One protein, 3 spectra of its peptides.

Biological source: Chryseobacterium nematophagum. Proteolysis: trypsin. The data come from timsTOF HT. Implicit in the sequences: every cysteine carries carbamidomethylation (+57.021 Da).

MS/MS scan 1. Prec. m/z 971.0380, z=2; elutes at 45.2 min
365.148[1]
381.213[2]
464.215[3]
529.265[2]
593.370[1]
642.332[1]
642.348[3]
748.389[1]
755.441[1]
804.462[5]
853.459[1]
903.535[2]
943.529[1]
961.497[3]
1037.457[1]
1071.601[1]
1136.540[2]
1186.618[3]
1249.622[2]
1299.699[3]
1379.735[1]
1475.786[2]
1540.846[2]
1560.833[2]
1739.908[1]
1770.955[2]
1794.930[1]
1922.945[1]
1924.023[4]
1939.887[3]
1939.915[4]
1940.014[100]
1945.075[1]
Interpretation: GITEQILDQNHVLVYAK (fairly high, 90%)
Peak labels: 381.213: y3+, 593.370: y5+, 943.529: y8+, 1071.601: y9+, 1186.618: y10+, 1299.699: y11+, 1540.846: y13+, 1770.955: y15+, 529.265: b5+, 642.348: b6+, 755.441: b7+, 1249.622: b11+, 1560.833: b14+, 1794.930: b16+, 853.459: b15-H2O++

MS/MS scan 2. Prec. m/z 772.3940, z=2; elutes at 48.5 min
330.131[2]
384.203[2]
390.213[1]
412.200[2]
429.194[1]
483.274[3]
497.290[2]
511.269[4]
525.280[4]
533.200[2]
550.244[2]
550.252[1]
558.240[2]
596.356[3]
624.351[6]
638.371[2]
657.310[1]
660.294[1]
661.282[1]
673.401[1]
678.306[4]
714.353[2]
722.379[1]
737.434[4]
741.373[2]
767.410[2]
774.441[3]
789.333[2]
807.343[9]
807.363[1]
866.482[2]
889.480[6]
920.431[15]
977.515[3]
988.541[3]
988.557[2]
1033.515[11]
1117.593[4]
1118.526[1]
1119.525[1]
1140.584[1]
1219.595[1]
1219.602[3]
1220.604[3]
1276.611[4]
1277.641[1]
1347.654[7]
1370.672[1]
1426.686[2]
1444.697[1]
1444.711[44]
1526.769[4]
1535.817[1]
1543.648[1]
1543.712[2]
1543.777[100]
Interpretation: VPAGWLIEQCGWK (high, 99%)
Peak labels: 390.213: y3+, 550.244: y4+, 678.306: y5+, 807.343: y6+, 920.431: y7+, 1033.515: y8+, 1219.595: y9+, 1276.611: y10+, 1347.654: y11+, 1444.697: y12+, 511.269: b5+, 624.351: b6+, 737.434: b7+, 866.482: b8+, 661.282: y5-NH3+, 789.333: y6-H2O+, 1426.686: y12-H2O+, 714.353: y12-NH3++, 977.515: b9-NH3+, 483.274: a5+, 596.356: a6+, 1543.777: precursor+, 412.200: internal PAGW, 525.280: internal PAGWL, 638.371: internal PAGWLI

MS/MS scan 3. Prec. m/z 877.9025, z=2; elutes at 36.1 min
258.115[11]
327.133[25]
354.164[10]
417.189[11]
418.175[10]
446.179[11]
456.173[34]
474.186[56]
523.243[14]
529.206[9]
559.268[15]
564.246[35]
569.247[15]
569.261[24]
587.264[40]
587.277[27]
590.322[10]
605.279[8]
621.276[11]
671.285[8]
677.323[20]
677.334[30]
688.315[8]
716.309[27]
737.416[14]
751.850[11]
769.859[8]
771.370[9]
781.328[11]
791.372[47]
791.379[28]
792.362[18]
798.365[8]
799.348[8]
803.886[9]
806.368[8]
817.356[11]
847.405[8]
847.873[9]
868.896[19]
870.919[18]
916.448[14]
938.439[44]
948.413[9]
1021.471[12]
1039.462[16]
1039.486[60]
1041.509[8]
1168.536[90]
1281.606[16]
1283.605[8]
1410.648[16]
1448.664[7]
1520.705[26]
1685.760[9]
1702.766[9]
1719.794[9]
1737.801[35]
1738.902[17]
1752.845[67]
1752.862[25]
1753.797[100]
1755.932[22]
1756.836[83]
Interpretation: ESQEIETFNLEQCK (high, 99%)
Peak labels: 564.246: y4+, 677.334: y5+, 791.372: y6+, 938.439: y7+, 1039.486: y8+, 1168.536: y9+, 1281.606: y10+, 1410.648: y11+, 769.859: y12++, 474.186: b4+, 587.264: b5+, 716.309: b6+, 817.356: b7+, 1448.664: b12+, 417.189: y3-H2O+, 418.175: y3-NH3+, 1021.471: y8-H2O+, 1520.705: y12-H2O+, 327.133: b3-H2O+, 456.173: b4-H2O+, 569.261: b5-H2O+, 799.348: b7-H2O+, 559.268: a5+, 688.315: a6+, 868.896: precursor-H2O++

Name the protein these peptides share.
UDP-N-acetylenolpyruvoylglucosamine reductase (murB, A0A3M7LA59).

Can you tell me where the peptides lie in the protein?
GITEQILDQNHVLVYAK (71-87), ESQEIETFNLEQCK (145-158), VPAGWLIEQCGWK (270-282).

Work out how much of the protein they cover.
13% coverage, from 44 of 337 residues.